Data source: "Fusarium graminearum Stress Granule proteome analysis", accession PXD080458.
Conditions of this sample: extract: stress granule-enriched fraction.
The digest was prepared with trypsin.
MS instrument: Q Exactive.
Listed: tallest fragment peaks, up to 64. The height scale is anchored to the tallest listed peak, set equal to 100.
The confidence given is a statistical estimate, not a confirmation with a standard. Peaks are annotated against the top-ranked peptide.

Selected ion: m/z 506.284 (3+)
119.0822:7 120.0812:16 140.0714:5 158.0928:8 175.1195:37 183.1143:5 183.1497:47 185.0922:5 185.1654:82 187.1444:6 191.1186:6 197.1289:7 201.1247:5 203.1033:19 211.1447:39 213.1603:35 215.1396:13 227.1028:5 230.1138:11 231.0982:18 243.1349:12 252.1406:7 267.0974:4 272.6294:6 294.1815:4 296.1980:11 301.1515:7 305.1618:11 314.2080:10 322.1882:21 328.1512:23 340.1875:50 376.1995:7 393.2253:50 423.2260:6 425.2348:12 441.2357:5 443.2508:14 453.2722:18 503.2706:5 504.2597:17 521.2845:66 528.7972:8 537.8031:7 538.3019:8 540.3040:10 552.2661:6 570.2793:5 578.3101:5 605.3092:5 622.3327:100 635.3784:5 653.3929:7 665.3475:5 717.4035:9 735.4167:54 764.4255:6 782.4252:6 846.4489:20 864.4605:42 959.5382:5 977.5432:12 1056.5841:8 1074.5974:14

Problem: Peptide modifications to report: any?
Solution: No, none.

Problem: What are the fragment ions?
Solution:
y1+: 175.1195
y2+: 322.1882
y3+: 393.2253
y4+: 521.2845
y5+: 622.3327
y6+: 735.4167
y7+: 864.4605
y8+: 977.5432
y9+: 1074.5974
y9++: 537.8031
b2+: 213.1603
b3+: 314.2080
b4+: 443.2508
b5+: 540.3040
b6+: 653.3929
b7+: 782.4252
y1-NH3+: 158.0928
y2-NH3+: 305.1618
y3-NH3+: 376.1995
y4-H2O+: 503.2706
y4-NH3+: 504.2597
y5-NH3+: 605.3092
y6-H2O+: 717.4035
y7-H2O+: 846.4489
y8-H2O+: 959.5382
y9-H2O+: 1056.5841
y9-H2O++: 528.7972
b3-H2O+: 296.1980
b6-H2O+: 635.3784
b7-H2O+: 764.4255
a2+: 185.1654
internal-VT-H2O: 183.1143
internal-PL-CO: 183.1497
internal-LT-CO: 187.1444
internal-LT-H2O: 197.1289
internal-VT: 201.1247
internal-TE-CO: 203.1033
internal-PL: 211.1447
internal-LT: 215.1396
internal-EP: 227.1028
internal-TQ: 230.1138
internal-TE: 231.0982
internal-LE: 243.1349
internal-TQA: 301.1515
internal-TEP: 328.1512
internal-EPL: 340.1875
internal-TEPL: 441.2357
internal-PLEL: 453.2722
immonium F: 120.0812
y9++ iso1: 538.3019

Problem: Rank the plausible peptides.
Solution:
#1 IVTEPLELTQAFR (confidence 0.99)

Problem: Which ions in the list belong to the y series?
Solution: y1, y2, y3, y4, y5, y6, y7, y8 and y9.